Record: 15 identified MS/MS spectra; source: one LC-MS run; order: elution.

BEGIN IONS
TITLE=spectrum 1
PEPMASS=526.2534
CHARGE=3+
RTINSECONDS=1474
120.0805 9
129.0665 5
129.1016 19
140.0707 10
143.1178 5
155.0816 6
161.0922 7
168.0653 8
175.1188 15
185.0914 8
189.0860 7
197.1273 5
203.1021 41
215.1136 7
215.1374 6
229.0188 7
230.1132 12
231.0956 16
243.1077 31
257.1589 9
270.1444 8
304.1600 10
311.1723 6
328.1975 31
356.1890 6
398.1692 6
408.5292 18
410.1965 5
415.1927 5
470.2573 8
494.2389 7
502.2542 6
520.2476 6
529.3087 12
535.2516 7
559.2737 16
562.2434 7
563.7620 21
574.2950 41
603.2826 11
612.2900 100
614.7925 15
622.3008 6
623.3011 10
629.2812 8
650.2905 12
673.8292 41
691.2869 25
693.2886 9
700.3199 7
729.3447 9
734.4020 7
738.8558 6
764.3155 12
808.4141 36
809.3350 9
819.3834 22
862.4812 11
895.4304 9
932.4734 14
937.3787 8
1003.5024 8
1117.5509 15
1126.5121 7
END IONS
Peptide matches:
  TETQNALKEEEER: 99%
Matched intensity: 35%
Source protein: Transcriptional regulator ATRX (ATRX, P46100)
Position in protein: 1491-1503
Taxon: Homo sapiens
Peak annotations:
y1: 175.1188
a2: 203.1021
b2: 231.0956
y2: 304.1600
y6²⁺: 410.1965
y3-H2O: 415.1927
y8²⁺: 502.2542
p-H2O³⁺: 520.2476
y9²⁺: 559.2737
y4: 562.2434
b10-H2O²⁺: 563.7620
y10-NH3²⁺: 614.7925
y10²⁺: 623.3011
y11²⁺: 673.8292
y5: 691.2869
y12-H2O²⁺: 729.3447
y6: 819.3834
y7: 932.4734
y8: 1003.5024
y9: 1117.5509

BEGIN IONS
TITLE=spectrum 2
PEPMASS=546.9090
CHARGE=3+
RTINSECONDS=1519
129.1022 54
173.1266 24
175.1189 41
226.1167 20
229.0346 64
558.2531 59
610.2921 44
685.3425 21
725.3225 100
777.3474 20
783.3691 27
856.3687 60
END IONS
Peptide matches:
  GEKNEPQMDSNYAR: 90%
Matched intensity: 62%
Source protein: Myocardin-related transcription factor B (MRTFB, Q9ULH7)
Position in protein: 304-317
Taxon: Homo sapiens
Peak annotations:
y1: 175.1189
b5: 558.2531
y5: 610.2921
y6: 725.3225
b7: 783.3691
y7: 856.3687

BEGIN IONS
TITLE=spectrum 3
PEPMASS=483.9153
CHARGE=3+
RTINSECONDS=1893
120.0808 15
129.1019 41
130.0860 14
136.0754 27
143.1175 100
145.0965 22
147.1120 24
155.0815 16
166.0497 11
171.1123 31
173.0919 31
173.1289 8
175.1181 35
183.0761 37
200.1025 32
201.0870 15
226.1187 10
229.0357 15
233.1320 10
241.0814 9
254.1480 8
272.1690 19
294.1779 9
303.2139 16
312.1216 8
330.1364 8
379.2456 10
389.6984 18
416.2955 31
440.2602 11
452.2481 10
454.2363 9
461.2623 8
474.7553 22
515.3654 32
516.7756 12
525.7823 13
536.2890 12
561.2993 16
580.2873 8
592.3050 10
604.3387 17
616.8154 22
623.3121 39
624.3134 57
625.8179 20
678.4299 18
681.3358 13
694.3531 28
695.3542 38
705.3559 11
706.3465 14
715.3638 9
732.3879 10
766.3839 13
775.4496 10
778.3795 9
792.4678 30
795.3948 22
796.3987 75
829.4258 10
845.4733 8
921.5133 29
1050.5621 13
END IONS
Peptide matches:
  AQEAEENYVIKR: 99%
Matched intensity: 33%
Source protein: EVI5-like protein (EVI5L, Q96CN4)
Position in protein: 406-417
Taxon: Homo sapiens
Peak annotations:
Imm-Y: 136.0754
y1: 175.1181
b2-NH3: 183.0761
b2: 200.1025
y2: 303.2139
b3-NH3: 312.1216
y3: 416.2955
y7-H2O²⁺: 452.2481
y7²⁺: 461.2623
y4: 515.3654
y8-H2O²⁺: 516.7756
y8²⁺: 525.7823
y9²⁺: 561.2993
y10-H2O²⁺: 616.8154
y10²⁺: 625.8179
y5: 678.4299
y11-NH3²⁺: 681.3358
y6-NH3: 775.4496
y6: 792.4678
y7: 921.5133
y8: 1050.5621

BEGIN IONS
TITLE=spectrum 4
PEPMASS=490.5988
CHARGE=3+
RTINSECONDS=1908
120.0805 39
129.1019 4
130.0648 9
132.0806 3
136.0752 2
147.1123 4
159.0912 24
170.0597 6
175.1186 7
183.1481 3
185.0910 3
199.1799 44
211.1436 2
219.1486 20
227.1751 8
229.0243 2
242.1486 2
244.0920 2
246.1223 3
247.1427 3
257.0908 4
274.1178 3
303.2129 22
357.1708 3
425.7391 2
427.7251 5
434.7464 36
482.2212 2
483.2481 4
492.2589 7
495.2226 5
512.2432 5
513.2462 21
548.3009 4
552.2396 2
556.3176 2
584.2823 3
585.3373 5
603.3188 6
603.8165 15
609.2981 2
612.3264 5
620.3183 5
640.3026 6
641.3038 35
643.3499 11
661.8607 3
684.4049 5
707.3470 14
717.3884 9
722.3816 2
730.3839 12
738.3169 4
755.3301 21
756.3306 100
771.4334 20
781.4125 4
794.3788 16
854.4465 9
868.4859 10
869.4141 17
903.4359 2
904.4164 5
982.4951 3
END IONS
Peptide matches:
  FVQLQHGEIDKR: 99%
Matched intensity: 24%
Source protein: Cytoplasmic polyadenylation element-binding protein 4 (CPEB4, Q17RY0)
Position in protein: 643-654
Taxon: Homo sapiens
Peak annotations:
Imm-F: 120.0805
y1: 175.1186
a2: 219.1486
b2: 247.1427
y2: 303.2129
y7²⁺: 427.7251
y8-NH3²⁺: 483.2481
y9²⁺: 548.3009
b10²⁺: 584.2823
y10-H2O²⁺: 603.3188
y10-NH3²⁺: 603.8165
y10²⁺: 612.3264
y11²⁺: 661.8607
y6: 717.3884
y7: 854.4465
y8: 982.4951
Probable second peptide in the scan: IPSVSTHIK (2+), giving y1 147.1123, b2 211.1436, y5 585.3373, y6 684.4049, b7 722.3816, y7 771.4334, y8 868.4859

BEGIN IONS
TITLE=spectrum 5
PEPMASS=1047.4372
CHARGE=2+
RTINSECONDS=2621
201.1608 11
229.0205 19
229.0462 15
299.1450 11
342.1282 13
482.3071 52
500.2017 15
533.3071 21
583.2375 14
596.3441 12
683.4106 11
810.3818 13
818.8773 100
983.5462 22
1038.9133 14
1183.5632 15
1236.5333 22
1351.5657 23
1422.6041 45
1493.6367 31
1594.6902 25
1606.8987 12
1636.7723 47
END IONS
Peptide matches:
  SPDEATAADQESEDDLSASR: 90%
Matched intensity: 37%
Source protein: FERM, ARHGEF and pleckstrin domain-containing protein 1 (FARP1, Q9Y4F1)
Position in protein: 878-897
Taxon: Homo sapiens
Peak annotations:
internal PDE: 342.1282
b5: 500.2017
y5: 533.3071
b6-H2O: 583.2375
y11: 1236.5333
y12: 1351.5657
y13: 1422.6041
y14: 1493.6367
y15: 1594.6902

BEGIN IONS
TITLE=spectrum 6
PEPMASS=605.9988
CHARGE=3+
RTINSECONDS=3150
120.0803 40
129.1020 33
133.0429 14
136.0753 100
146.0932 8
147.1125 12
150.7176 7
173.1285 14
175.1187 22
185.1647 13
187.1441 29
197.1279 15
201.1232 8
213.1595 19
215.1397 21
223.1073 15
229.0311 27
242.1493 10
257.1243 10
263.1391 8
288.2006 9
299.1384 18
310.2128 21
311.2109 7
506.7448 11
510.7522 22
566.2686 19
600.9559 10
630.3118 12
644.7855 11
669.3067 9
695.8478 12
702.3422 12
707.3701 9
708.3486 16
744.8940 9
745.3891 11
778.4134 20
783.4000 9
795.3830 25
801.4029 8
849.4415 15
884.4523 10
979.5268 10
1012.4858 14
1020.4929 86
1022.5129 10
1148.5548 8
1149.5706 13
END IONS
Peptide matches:
  ITLVLQQPQSGGPQGHR: 90%
Matched intensity: 35%
Source protein: Chromodomain-helicase-DNA-binding protein 8 (CHD8, Q9HCK8)
Position in protein: 287-303
Taxon: Homo sapiens
Peak annotations:
y1: 175.1187
a2: 187.1441
b2-H2O: 197.1279
b2: 215.1397
b3-H2O: 310.2128
y10²⁺: 510.7522
y11-NH3²⁺: 566.2686
y7: 708.3486
y14²⁺: 744.8940
y14²⁺ iso1: 745.3891
y8: 795.3830
y10: 1020.4929
y11: 1148.5548

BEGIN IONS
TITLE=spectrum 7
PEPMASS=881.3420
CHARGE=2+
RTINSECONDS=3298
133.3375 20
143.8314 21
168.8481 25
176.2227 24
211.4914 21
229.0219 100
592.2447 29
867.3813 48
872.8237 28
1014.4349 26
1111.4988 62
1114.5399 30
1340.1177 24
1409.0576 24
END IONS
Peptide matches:
  QC(+57.02)SDC(+57.02)PFFQEC(+57.02)QR: 90%
Matched intensity: 40%
Source protein: Guanine nucleotide exchange factor DBS (MCF2L, O15068)
Position in protein: 740-752
Taxon: Homo sapiens
Peak annotations:
y4: 592.2447
y6: 867.3813
p-NH3²⁺: 872.8237
y7: 1014.4349
y8: 1111.4988

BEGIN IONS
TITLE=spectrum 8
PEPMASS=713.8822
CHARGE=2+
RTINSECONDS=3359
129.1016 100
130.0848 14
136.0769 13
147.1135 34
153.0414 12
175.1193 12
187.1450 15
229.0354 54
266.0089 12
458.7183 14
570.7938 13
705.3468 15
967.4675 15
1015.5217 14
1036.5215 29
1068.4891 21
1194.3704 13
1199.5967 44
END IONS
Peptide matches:
  KVYSC(+57.02)DLTTLVK: 90%
Matched intensity: 61%
Source protein: N-chimaerin (CHN1, P15882)
Position in protein: 264-275
Taxon: Homo sapiens
Peak annotations:
y1-H2O: 129.1016
y1-NH3: 130.0848
Imm-Y: 136.0769
y1: 147.1135
b8: 967.4675
y9: 1036.5215
b9: 1068.4891
y10: 1199.5967

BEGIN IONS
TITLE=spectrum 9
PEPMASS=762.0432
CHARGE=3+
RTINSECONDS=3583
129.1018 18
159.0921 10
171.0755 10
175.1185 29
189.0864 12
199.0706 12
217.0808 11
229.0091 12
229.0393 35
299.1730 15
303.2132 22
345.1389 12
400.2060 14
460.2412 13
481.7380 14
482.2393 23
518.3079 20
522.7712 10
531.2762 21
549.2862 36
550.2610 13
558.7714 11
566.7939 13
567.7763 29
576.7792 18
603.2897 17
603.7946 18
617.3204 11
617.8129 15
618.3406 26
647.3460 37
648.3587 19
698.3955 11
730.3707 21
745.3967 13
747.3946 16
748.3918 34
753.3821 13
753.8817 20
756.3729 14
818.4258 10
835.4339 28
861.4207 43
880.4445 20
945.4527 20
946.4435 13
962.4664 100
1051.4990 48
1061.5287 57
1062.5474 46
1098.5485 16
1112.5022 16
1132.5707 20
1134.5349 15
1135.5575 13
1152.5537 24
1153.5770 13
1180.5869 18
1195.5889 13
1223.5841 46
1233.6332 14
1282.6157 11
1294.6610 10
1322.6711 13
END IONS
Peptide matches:
  RTFLETSTDTAVTNEWEKR: 99%
Matched intensity: 63%
Source protein: Band 4.1-like protein 3 (EPB41L3, Q9Y2J2)
Position in protein: 740-758
Taxon: Homo sapiens
Peak annotations:
Imm-W: 159.0921
internal TS-H2O: 171.0755
y1: 175.1185
internal TS: 189.0864
internal TD-H2O: 199.0706
internal TD: 217.0808
y2: 303.2132
internal TNE: 345.1389
y7²⁺: 481.7380
b4: 518.3079
y8²⁺: 531.2762
y9²⁺: 566.7939
b10-H2O²⁺: 567.7763
b10²⁺: 576.7792
b11-H2O²⁺: 603.2897
b11-NH3²⁺: 603.7946
y10²⁺: 617.3204
y4: 618.3406
b5: 647.3460
b6: 748.3918
p-NH3³⁺: 756.3729
b7: 835.4339
y6: 861.4207
y7-NH3: 945.4527
y7: 962.4664
b9: 1051.4990
y8: 1061.5287
y9: 1132.5707
b10-H2O: 1134.5349
b10: 1152.5537
a11: 1195.5889
b11: 1223.5841
y10: 1233.6332
a12: 1294.6610
b12: 1322.6711

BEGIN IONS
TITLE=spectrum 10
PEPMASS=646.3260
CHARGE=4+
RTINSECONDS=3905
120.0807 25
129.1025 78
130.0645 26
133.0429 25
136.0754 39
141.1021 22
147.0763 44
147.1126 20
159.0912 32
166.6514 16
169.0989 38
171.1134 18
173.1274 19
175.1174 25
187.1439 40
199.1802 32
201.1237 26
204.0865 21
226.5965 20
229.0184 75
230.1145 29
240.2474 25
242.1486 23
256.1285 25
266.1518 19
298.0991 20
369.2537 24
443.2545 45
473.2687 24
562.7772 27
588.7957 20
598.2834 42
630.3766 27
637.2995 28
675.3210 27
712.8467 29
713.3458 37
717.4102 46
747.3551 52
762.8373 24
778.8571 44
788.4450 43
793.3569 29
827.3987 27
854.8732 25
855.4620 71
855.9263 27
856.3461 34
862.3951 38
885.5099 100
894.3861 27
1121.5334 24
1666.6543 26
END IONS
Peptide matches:
  HC(+57.02)LYVVGGHTAATGC(+57.02)LPASPSVSLK: 90%
Matched intensity: 38%
Source protein: Ectoderm-neural cortex protein 1 (ENC1, O14682)
Position in protein: 388-412
Taxon: Homo sapiens
Peak annotations:
y1-H2O: 129.1025
Imm-C(cam): 133.0429
Imm-Y: 136.0754
y1: 147.1126
internal ATG: 230.1145
internal PAS: 256.1285
b2: 298.0991
y9²⁺: 443.2545
b10²⁺: 562.7772
b11²⁺: 598.2834
y6: 630.3766
b13-H2O²⁺: 675.3210
b14²⁺: 712.8467
b14²⁺ iso1: 713.3458
y7: 717.4102
y8: 788.4450
y9: 885.5099

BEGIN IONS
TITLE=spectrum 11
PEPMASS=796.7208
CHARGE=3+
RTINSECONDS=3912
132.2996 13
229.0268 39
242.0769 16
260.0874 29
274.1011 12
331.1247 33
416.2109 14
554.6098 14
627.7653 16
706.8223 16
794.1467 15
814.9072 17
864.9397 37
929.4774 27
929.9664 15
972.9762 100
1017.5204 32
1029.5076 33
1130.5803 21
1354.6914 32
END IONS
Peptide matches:
  GSDALSETSSVSHIEDLEKVER: 90%
Matched intensity: 55%
Source protein: Pyridoxal-dependent decarboxylase domain-containing protein 1 (PDXDC1, Q6P996)
Position in protein: 713-734
Taxon: Homo sapiens
Peak annotations:
b3-H2O: 242.0769
b3: 260.0874
internal SDA: 274.1011
b4: 331.1247
y15²⁺: 864.9397
y17²⁺: 972.9762
y8: 1017.5204
y11: 1354.6914

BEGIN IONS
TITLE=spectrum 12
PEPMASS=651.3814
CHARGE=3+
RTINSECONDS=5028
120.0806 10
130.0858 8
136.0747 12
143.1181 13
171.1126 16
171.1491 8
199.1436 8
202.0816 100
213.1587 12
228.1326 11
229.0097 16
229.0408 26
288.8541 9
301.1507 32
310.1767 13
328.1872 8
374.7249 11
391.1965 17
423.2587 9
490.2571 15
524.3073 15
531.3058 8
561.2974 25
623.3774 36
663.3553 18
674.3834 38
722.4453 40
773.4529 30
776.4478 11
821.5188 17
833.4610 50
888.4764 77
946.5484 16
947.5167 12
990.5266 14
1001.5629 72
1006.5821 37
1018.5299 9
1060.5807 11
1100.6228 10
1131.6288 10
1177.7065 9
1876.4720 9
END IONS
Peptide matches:
  VALQHNLGIGGAVVVTLYK: 99%
Matched intensity: 38%
Source protein: Sterol carrier protein 2 (SCP2, P22307)
Position in protein: 386-404
Taxon: Homo sapiens
Peak annotations:
y1-NH3: 130.0858
Imm-Y: 136.0747
a2: 143.1181
b2: 171.1126
internal GIG: 228.1326
y2: 310.1767
y3: 423.2587
y4: 524.3073
b5-H2O: 531.3058
y5: 623.3774
b6: 663.3553
y6: 722.4453
b7: 776.4478
y7: 821.5188
b8: 833.4610
b9: 946.5484
y10: 1006.5821
b11: 1060.5807
b12: 1131.6288

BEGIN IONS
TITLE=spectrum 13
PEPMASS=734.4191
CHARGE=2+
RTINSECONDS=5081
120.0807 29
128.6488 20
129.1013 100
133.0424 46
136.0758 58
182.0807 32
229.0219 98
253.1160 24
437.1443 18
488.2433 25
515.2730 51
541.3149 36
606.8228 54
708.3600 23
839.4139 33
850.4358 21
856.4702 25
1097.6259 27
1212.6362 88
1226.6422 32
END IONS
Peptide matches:
  KLEQLLLDGPWR: 90%
Matched intensity: 16%
Source protein: Serine/threonine-protein kinase MRCK beta (CDC42BPB, Q9Y5S2)
Position in protein: 9-20
Taxon: Homo sapiens
Peak annotations:
y4: 515.2730
y7: 856.4702
y9: 1097.6259
y10: 1226.6422

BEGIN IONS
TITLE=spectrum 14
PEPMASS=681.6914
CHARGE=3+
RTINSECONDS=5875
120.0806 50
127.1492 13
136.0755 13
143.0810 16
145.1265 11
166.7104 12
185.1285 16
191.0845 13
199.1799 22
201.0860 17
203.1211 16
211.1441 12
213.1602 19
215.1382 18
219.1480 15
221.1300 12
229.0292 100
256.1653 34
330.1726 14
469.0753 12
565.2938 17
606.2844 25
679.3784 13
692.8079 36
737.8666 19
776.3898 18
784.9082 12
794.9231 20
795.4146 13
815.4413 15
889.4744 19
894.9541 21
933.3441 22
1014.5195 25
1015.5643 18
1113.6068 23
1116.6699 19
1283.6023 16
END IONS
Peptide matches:
  AALAEITEMVAQLHGTM(+15.99)IK: 90%
Matched intensity: 16%
Source protein: FERM, ARHGEF and pleckstrin domain-containing protein 1 (FARP1, Q9Y4F1)
Position in protein: 715-733
Taxon: Homo sapiens
Peak annotations:
b2: 143.0810
b3: 256.1653
y5: 565.2938
y13²⁺: 737.8666
y7: 815.4413
y10: 1113.6068

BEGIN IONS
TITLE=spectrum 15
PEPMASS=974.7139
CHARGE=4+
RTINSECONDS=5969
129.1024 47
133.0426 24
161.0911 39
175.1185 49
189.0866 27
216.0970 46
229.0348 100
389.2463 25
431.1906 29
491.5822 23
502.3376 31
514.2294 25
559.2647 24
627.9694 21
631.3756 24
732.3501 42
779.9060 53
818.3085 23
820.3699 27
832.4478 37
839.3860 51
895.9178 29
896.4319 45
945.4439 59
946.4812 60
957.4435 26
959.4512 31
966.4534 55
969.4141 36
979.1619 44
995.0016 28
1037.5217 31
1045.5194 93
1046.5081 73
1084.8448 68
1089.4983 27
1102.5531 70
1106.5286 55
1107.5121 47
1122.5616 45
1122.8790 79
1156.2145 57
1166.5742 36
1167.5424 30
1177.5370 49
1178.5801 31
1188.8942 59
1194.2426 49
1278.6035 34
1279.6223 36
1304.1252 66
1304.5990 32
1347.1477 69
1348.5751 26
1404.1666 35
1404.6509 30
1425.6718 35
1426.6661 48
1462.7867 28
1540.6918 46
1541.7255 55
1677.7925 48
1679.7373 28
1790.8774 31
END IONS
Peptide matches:
  TSQNTLDSDKLSGGC(+57.02)ELTVVIHDFTAC(+57.02)NSNELTIR: 99%
Matched intensity: 41%
Source protein: Triple functional domain protein (TRIO, O75962)
Position in protein: 1644-1678
Taxon: Homo sapiens
Peak annotations:
Imm-C(cam): 133.0426
a2: 161.0911
y1: 175.1185
b2: 189.0866
y3: 389.2463
b4: 431.1906
y4: 502.3376
b5-H2O: 514.2294
y5: 631.3756
y7: 832.4478
y14²⁺: 839.3860
y15²⁺: 895.9178
y16²⁺: 945.4439
y8: 946.4812
y17²⁺: 995.0016
y18²⁺: 1045.5194
y9-NH3: 1089.4983
y9: 1106.5286
y20²⁺: 1166.5742
b22²⁺: 1178.5801
y11: 1278.6035
y24²⁺: 1347.1477
b14: 1404.6509
y12: 1425.6718
y12 iso1: 1426.6661
y13: 1540.6918
y14: 1677.7925
y15: 1790.8774

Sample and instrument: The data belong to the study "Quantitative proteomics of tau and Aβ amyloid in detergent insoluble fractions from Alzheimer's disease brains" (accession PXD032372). The sample is from Homo sapiens. Conditions of this sample: material: frontal cortex; clinical group: Alzheimer's disease. Protease used: trypsin. Which instrument and fragmentation? Orbitrap Eclipse and HCD.